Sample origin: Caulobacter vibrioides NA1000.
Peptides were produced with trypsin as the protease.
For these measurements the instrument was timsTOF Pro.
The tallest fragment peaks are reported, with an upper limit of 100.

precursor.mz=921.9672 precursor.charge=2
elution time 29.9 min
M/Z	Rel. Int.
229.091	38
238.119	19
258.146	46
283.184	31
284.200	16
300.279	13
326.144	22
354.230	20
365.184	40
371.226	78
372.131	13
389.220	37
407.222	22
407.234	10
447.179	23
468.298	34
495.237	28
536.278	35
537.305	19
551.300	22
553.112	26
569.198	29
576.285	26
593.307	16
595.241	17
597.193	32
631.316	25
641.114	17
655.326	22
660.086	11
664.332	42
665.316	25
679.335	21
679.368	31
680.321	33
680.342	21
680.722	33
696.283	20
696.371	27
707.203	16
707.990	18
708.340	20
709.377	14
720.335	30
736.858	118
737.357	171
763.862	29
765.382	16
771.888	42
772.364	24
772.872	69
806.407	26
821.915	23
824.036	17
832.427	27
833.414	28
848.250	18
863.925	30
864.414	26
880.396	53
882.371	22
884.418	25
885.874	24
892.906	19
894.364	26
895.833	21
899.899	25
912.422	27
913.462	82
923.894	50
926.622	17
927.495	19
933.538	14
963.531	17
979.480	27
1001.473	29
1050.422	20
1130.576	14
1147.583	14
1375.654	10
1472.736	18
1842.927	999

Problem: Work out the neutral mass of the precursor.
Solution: Mass (neutral) 1841.920 Da, computed as (m/z − 1.00728) × 2.

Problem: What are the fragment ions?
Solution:
| m/z | ion |
|---|---|
| 371.226 | b4 |
| 389.220 | y3-18 |
| 407.234 | y3 |
| 536.278 | y4 |
| 631.316 | y11^2+ |
| 664.332 | y5 |
| 679.335 | b7-17 |
| 696.371 | b7 |
| 736.858 | y13^2+ |
| 737.357 | y13^2+ M+1 |
| 763.862 | y14-17^2+ |
| 765.382 | y6 |
| 772.364 | y14^2+ |
| 821.915 | y15^2+ |
| 880.396 | y7 |
| 913.462 | parent-17^2+ |
| 963.531 | b10 |
| 979.480 | y8 |
| 1147.583 | y10 |
| 1375.654 | y12 |
| 1472.736 | y13 |
| 1842.927 | parent |

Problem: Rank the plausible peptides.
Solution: ISVAPNNPAVDTQEPYK, very high

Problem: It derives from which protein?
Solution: 3-hydroxy-3-methylglutaryl CoA synthase (CCNA_01498, A0A0H3C882), residues 379 to 395.

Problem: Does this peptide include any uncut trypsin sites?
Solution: None.